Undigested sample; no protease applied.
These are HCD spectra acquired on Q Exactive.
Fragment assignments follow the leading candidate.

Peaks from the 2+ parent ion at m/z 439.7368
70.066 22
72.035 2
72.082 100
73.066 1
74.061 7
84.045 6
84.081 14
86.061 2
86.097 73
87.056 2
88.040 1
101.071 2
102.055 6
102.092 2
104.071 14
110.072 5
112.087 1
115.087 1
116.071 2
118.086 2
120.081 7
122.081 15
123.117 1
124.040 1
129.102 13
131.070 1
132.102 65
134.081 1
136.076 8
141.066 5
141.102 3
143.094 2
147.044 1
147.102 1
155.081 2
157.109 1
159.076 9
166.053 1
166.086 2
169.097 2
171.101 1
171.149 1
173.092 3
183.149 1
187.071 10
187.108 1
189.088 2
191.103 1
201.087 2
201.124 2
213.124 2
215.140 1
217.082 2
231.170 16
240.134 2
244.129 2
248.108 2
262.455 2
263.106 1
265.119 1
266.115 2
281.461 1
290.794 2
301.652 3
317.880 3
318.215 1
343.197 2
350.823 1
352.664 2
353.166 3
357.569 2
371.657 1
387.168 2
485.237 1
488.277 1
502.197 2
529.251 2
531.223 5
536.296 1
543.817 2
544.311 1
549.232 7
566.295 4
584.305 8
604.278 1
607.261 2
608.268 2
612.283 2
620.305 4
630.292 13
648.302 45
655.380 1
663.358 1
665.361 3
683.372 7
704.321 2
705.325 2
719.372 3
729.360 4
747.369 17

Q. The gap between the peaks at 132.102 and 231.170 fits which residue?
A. Between the peaks lies a gap of 99.068, matching valine (V), for which the residue mass is 99.068.

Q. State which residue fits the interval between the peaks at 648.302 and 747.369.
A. The observed gap, 99.067, agrees with the residue mass of valine (V), 99.068.

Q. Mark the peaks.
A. [(72.082, "V immonium"), (74.061, "T immonium"), (84.081, "K-17 immonium"), (86.097, "L/I immonium"), (88.040, "D immonium"), (132.102, "y1"), (141.066, "GT-18 internal"), (159.076, "GT internal"), (201.124, "TV internal"), (231.170, "y2"), (244.129, "b2"), (266.115, "b5-18^2"), (485.237, "b5-64"), (531.223, "b5-18"), (549.232, "b5"), (584.305, "b6-64"), (620.305, "a6"), (630.292, "b6-18"), (648.302, "b6"), (683.372, "b7-64"), (719.372, "a7"), (729.360, "b7-18"), (747.369, "b7")]

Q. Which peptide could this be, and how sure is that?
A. KDM[Oxidation]GTVVL
Confidence: highly likely